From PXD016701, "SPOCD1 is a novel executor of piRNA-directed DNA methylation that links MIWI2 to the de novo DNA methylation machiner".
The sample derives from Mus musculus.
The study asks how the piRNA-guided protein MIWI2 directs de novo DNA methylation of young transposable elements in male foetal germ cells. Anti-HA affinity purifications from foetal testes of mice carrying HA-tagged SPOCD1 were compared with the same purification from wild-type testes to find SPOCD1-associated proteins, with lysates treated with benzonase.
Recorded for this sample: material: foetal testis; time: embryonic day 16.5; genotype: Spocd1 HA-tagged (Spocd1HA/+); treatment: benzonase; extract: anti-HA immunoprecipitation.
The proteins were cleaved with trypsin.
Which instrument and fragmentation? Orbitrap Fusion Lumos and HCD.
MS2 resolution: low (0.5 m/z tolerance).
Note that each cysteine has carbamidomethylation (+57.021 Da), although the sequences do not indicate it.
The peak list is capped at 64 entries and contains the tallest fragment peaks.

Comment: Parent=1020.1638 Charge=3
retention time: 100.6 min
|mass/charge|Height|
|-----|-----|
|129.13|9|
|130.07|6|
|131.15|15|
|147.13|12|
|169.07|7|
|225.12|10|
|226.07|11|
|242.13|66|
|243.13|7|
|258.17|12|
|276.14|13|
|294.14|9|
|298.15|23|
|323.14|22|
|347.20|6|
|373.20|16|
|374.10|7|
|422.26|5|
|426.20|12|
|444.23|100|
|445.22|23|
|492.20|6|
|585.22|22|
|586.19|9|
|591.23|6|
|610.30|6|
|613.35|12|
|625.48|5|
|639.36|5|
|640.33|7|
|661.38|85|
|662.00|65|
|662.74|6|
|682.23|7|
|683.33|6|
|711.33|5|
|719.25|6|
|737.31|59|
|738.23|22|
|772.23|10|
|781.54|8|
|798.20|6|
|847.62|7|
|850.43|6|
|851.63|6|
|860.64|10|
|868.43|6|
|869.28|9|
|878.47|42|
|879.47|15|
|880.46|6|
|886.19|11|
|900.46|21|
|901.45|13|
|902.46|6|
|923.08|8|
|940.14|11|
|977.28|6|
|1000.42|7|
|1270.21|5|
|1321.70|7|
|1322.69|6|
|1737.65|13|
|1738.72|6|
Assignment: LQMFFANNHDQEFDPPKVYPPVPAEK
ID confidence: firm
Modified residues: none; Monoisotopic mass: 3057.4695 Da; Share of listed intensity explained: 59%; Backbone bonds with an ion: 13 of 25; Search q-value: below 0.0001; From protein: DNA (cytosine-5)-methyltransferase 3A (Dnmt3a, O88508); Location: 601-626; Precursor neutral mass: 3057.470 Da; Order not shown by the fragments: L1-Q2, A6-D14, P16-V18, P21-V22
Fragment ions: 147.13 = y1+, 276.14 = y2+, 347.20 = y3+, 444.23 = y4+, 640.33 = y6+, 737.31 = y7+, 900.46 = y8+, 613.35 = y11++, 1321.70 = y12+, 661.38 = y12++, 798.20 = y21+++, 1270.21 = y22++, 940.14 = y24+++, 242.13 = b2+, 373.20 = b3+, 1737.65 = b14+, 869.28 = b14++, 129.13 = y1-H2O+, 258.17 = y2-H2O+, 426.20 = y4-H2O+, 225.12 = b2-NH3+, 860.64 = b14-H2O++, 492.20 = a4+, 639.36 = a5+, 445.22 = y4+ M+1, 738.23 = y7+ M+1, 901.45 = y8+ M+1, 1322.69 = y12+ M+1, 1738.72 = b14+ M+1